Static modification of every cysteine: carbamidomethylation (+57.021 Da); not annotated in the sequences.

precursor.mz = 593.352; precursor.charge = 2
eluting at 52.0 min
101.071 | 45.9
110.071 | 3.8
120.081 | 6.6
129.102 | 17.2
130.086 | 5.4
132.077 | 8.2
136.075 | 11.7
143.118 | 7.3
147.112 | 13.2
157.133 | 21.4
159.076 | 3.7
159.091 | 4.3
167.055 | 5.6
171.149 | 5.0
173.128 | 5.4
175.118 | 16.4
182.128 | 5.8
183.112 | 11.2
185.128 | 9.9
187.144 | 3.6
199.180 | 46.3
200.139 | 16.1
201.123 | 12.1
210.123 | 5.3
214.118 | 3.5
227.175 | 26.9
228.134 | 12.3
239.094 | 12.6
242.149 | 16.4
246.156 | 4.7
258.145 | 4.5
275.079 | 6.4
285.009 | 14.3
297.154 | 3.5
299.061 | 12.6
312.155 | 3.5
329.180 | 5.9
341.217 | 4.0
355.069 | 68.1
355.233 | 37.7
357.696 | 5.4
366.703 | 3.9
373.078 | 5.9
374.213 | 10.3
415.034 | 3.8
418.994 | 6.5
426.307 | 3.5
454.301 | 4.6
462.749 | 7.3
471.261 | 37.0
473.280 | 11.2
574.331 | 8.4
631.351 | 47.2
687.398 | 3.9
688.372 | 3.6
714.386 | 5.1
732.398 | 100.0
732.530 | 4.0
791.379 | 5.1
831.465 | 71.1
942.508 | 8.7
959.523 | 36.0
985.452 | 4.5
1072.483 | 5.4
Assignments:
ion	m/z
y(7)	732.398
y(8)	831.465
y(6)	631.351
a(2)	199.180
Imm-Q	101.071
b(3)	355.233
y(9)-H2O++	471.261
y(9)	959.523
b(2)	227.175
y(1)	175.118
LQ internal	242.149
QV-CO internal	200.139
QV internal	228.134
VT internal	201.123
y(4)	473.280
VT-H2O internal	183.112
y(3)	374.213
y(5)	574.331
QVT internal	329.180
y(7)-H2O++	357.696
VT-CO internal	173.128
y(7)-H2O	714.386
y(2)	246.156
b(4)	454.301
VTG internal	258.145
LQV internal	341.217
y(7)++	366.703
TG internal	159.076
a(4)	426.307
Top candidate: LLQVTGTVQAR
Estimated confidence: secure
Modifications: none | Formula: C51H92N16O16 | Monoisotopic mass: 1184.6877 Da | Share of listed intensity explained: 66% | Bonds covered: 9 of 10 | Order taken from the database: none

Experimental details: Sample: Marchantia polymorpha. For digestion, trypsin was used. Tandem mass spectra were obtained on Q Exactive Plus by means of HCD fragmentation.